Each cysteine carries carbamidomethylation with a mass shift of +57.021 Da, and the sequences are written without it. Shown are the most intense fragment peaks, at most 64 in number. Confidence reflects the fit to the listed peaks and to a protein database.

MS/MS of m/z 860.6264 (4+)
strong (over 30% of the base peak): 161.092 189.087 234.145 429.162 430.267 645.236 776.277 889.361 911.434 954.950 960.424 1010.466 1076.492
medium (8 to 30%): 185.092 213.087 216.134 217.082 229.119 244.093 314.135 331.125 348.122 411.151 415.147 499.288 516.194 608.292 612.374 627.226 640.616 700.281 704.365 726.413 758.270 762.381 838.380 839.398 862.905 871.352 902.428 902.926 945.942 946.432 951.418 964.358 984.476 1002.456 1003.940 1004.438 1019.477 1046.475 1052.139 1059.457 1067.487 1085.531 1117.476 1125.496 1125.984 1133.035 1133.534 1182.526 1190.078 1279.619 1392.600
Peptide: TSPDTDSEMLIDQSPSDDKGHTEENLS(+79.97)PVSK, 99%
Molecular formula: C137H220N37O62PS; Calculated mass: 3438.4658 Da; Mass error: +3.1 ppm; Share of listed intensity explained: 62%; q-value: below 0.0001; Protein match: Soluble lamin-associated protein of 75 kDa (Fam169a, Q5XG69); Position in protein: 486-516
Ion assignments: a2 at 161.092; SP internal at 185.092; b2 at 189.087; PD internal at 213.087; y2-H2O at 216.134; DT internal at 217.082; ID internal at 229.119; y2 at 234.145; DQ internal at 244.093; PDT internal at 314.135; DQS internal at 331.125; SEM internal at 348.122; PSDD internal at 415.147; PDTD internal at 429.162; y4 at 430.267; y5-H3PO4 at 499.288; PDTDS internal at 516.194; y6-H3PO4 at 612.374; y17+++ at 640.616; PDTDSE internal at 645.236; y13-H3PO4++ at 704.365; y7-H3PO4 at 726.413; y16-H3PO4++ at 862.905; y17-H3PO4++ at 911.434; y17-H2O++ at 951.418; y18-H3PO4++ at 954.950; y17++ at 960.424; b9 at 964.358; y18++ at 1003.940; y18++ 13C at 1004.438; y19-NH3++ at 1059.457; y20-H3PO4++ at 1076.492; y20++ at 1125.496; y21-H3PO4++ at 1133.035; y21-H3PO4++ 13C at 1133.534; y12-H3PO4 at 1279.619

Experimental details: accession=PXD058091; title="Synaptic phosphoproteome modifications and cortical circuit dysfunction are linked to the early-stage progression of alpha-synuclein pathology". The sample originates from Mus musculus. Recorded for this sample: strain: C57; material: sensorimotor cortex homogenate; treatment: alpha-synuclein preformed fibrils; time: 3 months post-injection; extract: phosphopeptide enrichment (PolyMAC). Proteins were subjected to digestion with trypsin. Recorded with HCD fragmentation (instrument: Orbitrap Fusion Lumos).